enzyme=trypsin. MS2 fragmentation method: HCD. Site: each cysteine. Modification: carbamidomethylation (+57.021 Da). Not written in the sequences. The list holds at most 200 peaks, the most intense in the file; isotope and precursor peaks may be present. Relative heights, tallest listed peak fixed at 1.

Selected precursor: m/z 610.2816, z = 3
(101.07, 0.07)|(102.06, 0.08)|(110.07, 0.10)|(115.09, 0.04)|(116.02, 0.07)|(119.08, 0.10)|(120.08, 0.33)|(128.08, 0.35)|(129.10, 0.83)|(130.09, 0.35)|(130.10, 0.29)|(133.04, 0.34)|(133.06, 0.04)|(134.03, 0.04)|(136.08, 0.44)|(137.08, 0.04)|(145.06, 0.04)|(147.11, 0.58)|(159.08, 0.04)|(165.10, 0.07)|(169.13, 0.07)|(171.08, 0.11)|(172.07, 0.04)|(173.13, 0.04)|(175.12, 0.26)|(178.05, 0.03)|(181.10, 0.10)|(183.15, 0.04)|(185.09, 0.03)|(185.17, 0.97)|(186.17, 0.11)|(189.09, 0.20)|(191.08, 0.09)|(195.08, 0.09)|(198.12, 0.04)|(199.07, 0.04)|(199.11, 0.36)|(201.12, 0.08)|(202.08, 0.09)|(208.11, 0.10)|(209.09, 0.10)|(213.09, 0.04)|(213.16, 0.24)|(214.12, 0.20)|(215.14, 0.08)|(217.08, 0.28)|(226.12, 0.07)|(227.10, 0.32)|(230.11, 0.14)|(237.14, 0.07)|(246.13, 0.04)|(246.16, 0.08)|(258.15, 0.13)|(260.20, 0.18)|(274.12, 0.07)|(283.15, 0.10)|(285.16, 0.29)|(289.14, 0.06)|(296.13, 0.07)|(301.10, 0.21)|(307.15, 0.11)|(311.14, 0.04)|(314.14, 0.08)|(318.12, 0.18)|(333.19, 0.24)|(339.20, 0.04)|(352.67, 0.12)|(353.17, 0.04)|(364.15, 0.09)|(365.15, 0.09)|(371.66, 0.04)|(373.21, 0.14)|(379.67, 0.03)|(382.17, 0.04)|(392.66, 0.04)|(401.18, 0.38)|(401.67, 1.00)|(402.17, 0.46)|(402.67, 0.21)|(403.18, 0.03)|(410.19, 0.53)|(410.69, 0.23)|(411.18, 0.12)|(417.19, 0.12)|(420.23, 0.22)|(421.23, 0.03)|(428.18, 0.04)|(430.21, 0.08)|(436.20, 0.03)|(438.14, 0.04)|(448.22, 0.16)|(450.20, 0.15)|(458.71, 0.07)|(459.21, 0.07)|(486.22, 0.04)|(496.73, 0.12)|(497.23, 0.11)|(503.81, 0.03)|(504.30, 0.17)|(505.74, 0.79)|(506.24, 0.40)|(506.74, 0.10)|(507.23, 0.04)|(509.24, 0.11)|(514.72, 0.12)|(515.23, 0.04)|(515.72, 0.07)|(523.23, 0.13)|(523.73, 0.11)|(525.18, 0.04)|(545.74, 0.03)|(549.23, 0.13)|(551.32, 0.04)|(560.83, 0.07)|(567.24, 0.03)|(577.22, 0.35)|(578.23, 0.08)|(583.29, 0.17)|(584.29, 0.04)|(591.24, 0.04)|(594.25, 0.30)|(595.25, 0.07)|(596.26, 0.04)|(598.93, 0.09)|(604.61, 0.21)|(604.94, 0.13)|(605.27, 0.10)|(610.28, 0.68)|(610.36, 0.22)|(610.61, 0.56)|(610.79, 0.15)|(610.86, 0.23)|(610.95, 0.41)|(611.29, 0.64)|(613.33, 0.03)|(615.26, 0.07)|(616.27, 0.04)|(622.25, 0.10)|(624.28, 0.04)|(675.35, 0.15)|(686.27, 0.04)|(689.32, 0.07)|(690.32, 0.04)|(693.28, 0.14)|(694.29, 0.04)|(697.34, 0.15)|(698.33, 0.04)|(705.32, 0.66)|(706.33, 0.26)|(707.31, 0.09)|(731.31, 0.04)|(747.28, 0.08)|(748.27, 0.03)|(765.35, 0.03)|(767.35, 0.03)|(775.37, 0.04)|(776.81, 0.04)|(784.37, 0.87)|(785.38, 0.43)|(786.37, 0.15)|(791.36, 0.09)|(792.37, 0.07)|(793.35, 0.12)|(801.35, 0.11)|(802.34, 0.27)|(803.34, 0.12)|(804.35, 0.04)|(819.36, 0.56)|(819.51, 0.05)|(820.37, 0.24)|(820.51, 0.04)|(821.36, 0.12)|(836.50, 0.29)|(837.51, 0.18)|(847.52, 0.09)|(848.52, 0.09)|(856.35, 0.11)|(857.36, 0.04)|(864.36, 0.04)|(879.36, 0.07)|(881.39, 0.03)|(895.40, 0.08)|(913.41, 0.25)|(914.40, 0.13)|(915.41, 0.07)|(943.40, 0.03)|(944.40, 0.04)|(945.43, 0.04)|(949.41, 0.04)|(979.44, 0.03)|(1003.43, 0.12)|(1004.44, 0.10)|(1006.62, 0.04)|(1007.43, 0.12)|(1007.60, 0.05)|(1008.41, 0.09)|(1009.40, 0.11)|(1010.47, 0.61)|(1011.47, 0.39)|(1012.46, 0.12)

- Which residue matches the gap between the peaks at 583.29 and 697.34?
  For a gap of 114.05, the match is asparagine (N), with residue mass 114.04.

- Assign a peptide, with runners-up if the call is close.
  CRVCKN[+0.9840]PESNYCLK
Certainty: 0.95

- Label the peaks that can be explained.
  401.67: b6-17^2 | 784.37: y6 | 129.10: y1-18 | 505.74: y8^2 | 610.28: prec^3 | 611.29: prec^3+3i | 1010.47: y8 | 147.11: y1 | 819.36: b6 | 610.61: prec^3+i | 410.19: b6^2 | 402.17: b6-17^2+i | 136.08: imm Y | 785.38: y6+i | 610.95: prec^3+2i | 506.24: y8^2+i | 1011.47: y8+i | 401.18: b6-18^2 | 199.11: PE-28 internal | 130.09: y1-17 | 133.04: a1 | 227.10: PE internal | 217.08: ES internal | 802.34: b6-17 | 913.41: y7 | 820.37: b6+i | 410.69: b6^2+i | 420.23: y3 | 402.67: b6-17^2+2i | 604.61: prec-17^3 | 189.09: ES-28 internal | 260.20: y2 | 583.29: y4 | 450.20: b7-17^2 | 697.34: y5 | 786.37: y6+2i | 604.94: prec-17^3+i | 523.23: b8^2 | 352.67: b5^2 | 514.72: b8-17^2 | 496.73: y8-18^2 | 803.34: b6-17+i | 801.35: b6-18 | 497.23: y8-17^2 | 523.73: b8^2+i | 209.09: PE-18 internal | 605.27: prec-17^3+2i | 506.74: y8^2+2i | 365.15: SNY internal | 707.31: y11^2 | 202.08: SN internal | 895.40: y7-18 | 314.14: PES internal | 102.06: imm E | 458.71: b7^2 | 615.26: b10-17^2 | 274.12: CL internal | 296.13: PES-18 internal | 459.21: b7^2+i | 289.14: CK internal | 428.18: PESN internal | 246.13: CL-28 internal | 591.24: PESNY internal | 515.23: b8-17^2+i | 804.35: b6-17+2i | 776.81: b12-17^2 | 199.07: ES-18 internal | 213.09: N[+0.9840]P internal | 525.18: SNYC internal | 137.08: imm Y+i | 421.23: y3+i | 403.18: b6-17^2+3i | 185.09: N[+0.9840]P-28 internal

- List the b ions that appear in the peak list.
  b5, b6, b7 and b8.

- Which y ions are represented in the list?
  y1, y2, y3, y4, y5, y6, y7, y8 and y11.